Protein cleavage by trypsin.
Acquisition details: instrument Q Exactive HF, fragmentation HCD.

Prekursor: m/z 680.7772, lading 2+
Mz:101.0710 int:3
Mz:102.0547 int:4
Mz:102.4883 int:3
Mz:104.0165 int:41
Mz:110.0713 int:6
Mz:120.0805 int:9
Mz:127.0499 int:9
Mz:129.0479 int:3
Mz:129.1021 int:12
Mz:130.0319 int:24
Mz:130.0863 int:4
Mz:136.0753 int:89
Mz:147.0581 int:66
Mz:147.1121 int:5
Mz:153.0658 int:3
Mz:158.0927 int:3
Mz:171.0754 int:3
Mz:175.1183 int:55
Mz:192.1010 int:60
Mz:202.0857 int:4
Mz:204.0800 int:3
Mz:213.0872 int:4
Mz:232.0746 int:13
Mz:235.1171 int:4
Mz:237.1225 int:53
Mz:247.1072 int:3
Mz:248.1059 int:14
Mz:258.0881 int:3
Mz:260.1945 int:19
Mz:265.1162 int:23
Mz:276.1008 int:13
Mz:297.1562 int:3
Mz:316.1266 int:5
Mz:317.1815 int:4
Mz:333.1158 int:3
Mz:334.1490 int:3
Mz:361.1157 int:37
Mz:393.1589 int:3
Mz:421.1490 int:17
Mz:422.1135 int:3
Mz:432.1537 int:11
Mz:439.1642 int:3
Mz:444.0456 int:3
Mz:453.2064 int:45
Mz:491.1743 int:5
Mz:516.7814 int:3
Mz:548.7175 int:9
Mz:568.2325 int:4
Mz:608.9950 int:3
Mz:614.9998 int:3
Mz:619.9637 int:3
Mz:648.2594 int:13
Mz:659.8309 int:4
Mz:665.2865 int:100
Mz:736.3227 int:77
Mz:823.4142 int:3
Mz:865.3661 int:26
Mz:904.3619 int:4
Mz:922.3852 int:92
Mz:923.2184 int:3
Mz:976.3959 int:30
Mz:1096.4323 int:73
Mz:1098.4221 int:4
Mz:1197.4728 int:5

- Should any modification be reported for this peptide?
  Affirmative: propionamide on C3.

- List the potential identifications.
  YTC[+71.0371]GEAPDYDR (prob. 90%)

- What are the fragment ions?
  y(5) 665.2865
y(8) 922.3852
immonium Y 136.0753
y(6) 736.3227
y(9) 1096.4323
y(1) 175.1183
a(2) 237.1225
y(3) 453.2064
int. C[+71.0371]GE 361.1157
y(7) 865.3661
b(2) 265.1162
b(3)-H2O 421.1490
int. TC[+71.0371]-CO 248.1059
int. C[+71.0371]G 232.0746
y(5)-NH3 648.2594
int. TC[+71.0371] 276.1008
int. C[+71.0371]GEA 432.1537
y(9)++ 548.7175
y(10) 1197.4728
int. PDYD 491.1743
y(4) 568.2325
int. PD 213.0872
immonium E 102.0547
int. TC[+71.0371]-H2O 258.0881
y(1)-NH3 158.0927
b(2)-H2O 247.1072
b(3) 439.1642
int. C[+71.0371]G-CO 204.0800

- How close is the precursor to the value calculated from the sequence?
  m/z (calc) = 680.7773; error = -0.2 ppm.

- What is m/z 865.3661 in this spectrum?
  You are looking at y(7) at m/z 865.3661, which corresponds to the last 7 residues (EAPDYDR), charge 1+.

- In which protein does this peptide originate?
  Glutathione S-transferase Mu 3 (GSTM3, P21266), residues 37 to 47.